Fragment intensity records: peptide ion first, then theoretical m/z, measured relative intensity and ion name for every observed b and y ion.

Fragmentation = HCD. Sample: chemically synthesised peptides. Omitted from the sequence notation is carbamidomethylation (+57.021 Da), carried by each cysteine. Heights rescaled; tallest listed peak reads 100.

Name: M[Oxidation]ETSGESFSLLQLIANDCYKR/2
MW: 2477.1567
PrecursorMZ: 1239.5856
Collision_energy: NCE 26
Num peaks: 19
175.119 40 y(1)
277.085 6 b(2)
303.214 7 y(2)
626.308 43 y(4)
651.229 16 b(6)
738.261 7 b(7)
741.335 9 y(5)
855.378 28 y(6)
914.475 7 y(15)^2
926.415 100 y(7)
1039.499 43 y(8)
1051.023 7 y(18)^2
1085.446 10 b(10)
1101.547 25 y(19)^2
1152.583 35 y(9)
1198.530 22 b(11)
1280.642 42 y(10)
1393.726 26 y(11)
1593.842 8 y(13)

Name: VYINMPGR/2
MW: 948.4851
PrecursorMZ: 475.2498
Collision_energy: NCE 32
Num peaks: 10
175.119 5 y(1)
232.140 1 y(2)
263.139 34 b(2)
329.193 26 y(3)
376.223 2 b(3)
460.234 18 y(4)
574.277 78 y(5)
621.307 1 b(5)
687.361 100 y(6)
850.424 22 y(7)

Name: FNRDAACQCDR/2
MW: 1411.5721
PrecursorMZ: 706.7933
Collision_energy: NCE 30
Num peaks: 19
175.119 100 y(1)
262.119 12 b(2)
290.146 10 y(2)
418.220 17 b(3)
450.177 5 y(3)
533.247 53 b(4)
576.238 13 y(9)^2
578.235 10 y(4)
604.284 9 b(5)
633.259 4 y(10)^2
675.321 18 b(6)
738.266 17 y(5)
809.303 25 y(6)
835.352 16 b(7)
880.340 61 y(7)
963.410 17 b(8)
995.367 42 y(8)
1123.441 4 b(9)
1238.468 100 b(10)

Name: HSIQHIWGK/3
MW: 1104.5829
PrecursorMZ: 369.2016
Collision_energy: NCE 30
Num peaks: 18
147.113 42 y(1)
204.134 76 y(2)
225.098 55 b(2)
252.152 4 y(4)^2
302.154 66 b(5)^2
320.682 13 y(5)^2
338.182 32 b(3)
358.696 11 b(6)^2
390.214 91 y(3)
441.253 3 y(7)^2
466.241 100 b(4)
480.246 15 b(8)^2
484.769 5 y(8)^2
503.298 32 y(4)
603.300 54 b(5)
640.357 19 y(5)
716.384 3 b(6)
768.415 8 y(6)

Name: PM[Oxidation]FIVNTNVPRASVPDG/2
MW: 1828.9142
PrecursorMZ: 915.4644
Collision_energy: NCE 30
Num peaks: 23
245.095 100 b(2)
288.119 65 y(3)
387.187 3 y(4)
392.164 77 b(3)
505.248 54 b(4)
604.316 21 b(5)
678.858 3 b(12)^2
701.358 4 y(7)
718.359 7 b(6)
722.374 12 b(13)^2
771.909 9 b(14)^2
798.410 66 y(8)
819.407 2 b(7)
897.479 19 y(9)
933.450 5 b(8)
1011.522 24 y(10)
1032.518 7 b(9)
1112.569 31 y(11)
1226.612 79 y(12)
1325.681 74 y(13)
1438.765 18 y(14)
1542.810 10 b(14)
1585.833 25 y(15)

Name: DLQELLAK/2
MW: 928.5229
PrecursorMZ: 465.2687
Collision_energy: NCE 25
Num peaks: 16
147.113 14 y(1)
218.150 29 y(2)
222.663 1 y(4)^2
229.118 58 b(2)
331.234 18 y(3)
351.213 27 y(6)^2
357.177 9 b(3)
407.755 11 y(7)^2
444.318 16 y(4)
486.219 6 b(4)
573.361 52 y(5)
599.304 4 b(5)
701.419 100 y(6)
712.388 2 b(6)
783.425 1 b(7)
814.503 1 y(7)

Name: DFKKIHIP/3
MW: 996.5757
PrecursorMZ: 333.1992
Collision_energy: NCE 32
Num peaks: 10
116.071 100 y(1)
229.155 3 y(2)
263.103 2 b(2)
368.247 1 y(6)^2
385.221 10 b(6)^2
391.198 1 b(3)
441.763 1 b(7)^2
519.293 1 b(4)
632.377 1 b(5)
769.436 2 b(6)

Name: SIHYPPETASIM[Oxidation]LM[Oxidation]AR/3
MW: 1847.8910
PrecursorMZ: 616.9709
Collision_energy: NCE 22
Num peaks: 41
175.119 6 y(1)
201.123 5 b(2)
246.156 10 y(2)
253.641 1 y(4)^2
299.653 1 b(5)^2
327.159 14 y(5)^2
338.182 7 b(3)
348.179 3 b(6)^2
383.701 23 y(6)^2
393.191 20 y(3)
412.701 7 b(7)^2
427.217 31 y(7)^2
462.736 14 y(8)^2
463.224 27 b(8)^2
498.743 20 b(9)^2
501.246 13 b(4)
506.276 40 y(4)
513.260 11 y(9)^2
542.259 23 b(10)^2
598.298 4 b(5)
598.801 4 b(11)^2
626.307 2 y(11)^2
653.311 100 y(5)
672.319 14 b(12)^2
674.834 7 y(12)^2
728.861 4 b(13)^2
756.365 2 y(13)^2
766.395 28 y(6)
802.378 4 b(14)^2
824.394 16 b(7)
824.895 1 y(14)^2
837.897 2 b(15)^2
853.427 44 y(7)
881.437 1 y(15)^2
924.464 10 y(8)
925.441 13 b(8)
996.479 17 b(9)
1025.512 4 y(9)
1083.510 14 b(10)
1154.554 1 y(10)
1196.595 3 b(11)

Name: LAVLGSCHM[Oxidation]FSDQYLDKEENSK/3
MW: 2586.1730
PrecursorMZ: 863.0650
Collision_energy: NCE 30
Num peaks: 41
147.113 8 y(1)
185.128 100 b(2)
234.145 10 y(2)
284.197 79 b(3)
348.188 15 y(3)
367.688 6 y(6)^2
397.281 5 b(4)
425.201 4 y(7)^2
454.302 2 b(5)
477.230 13 y(4)
481.743 8 y(8)^2
563.275 8 y(9)^2
606.273 16 y(5)
610.284 3 b(11)^2
627.304 11 y(10)^2
667.797 4 b(12)^2
684.818 5 y(11)^2
728.334 4 y(12)^2
731.826 3 b(13)^2
734.368 23 y(6)
801.868 3 y(13)^2
813.358 4 b(14)^2
849.395 29 y(7)
875.385 4 y(14)^2
943.915 8 y(15)^2
962.479 22 y(8)
1023.930 6 y(16)^2
1067.446 10 y(17)^2
1095.957 46 y(18)^2
1120.504 20 b(19)^2
1125.542 12 y(9)
1152.499 28 y(19)^2
1202.033 12 y(20)^2
1219.560 3 b(11)
1237.552 6 y(21)^2
1253.601 6 y(10)
1334.587 4 b(12)
1368.628 3 y(11)
1455.660 6 y(12)
1462.645 2 b(13)
1602.728 5 y(13)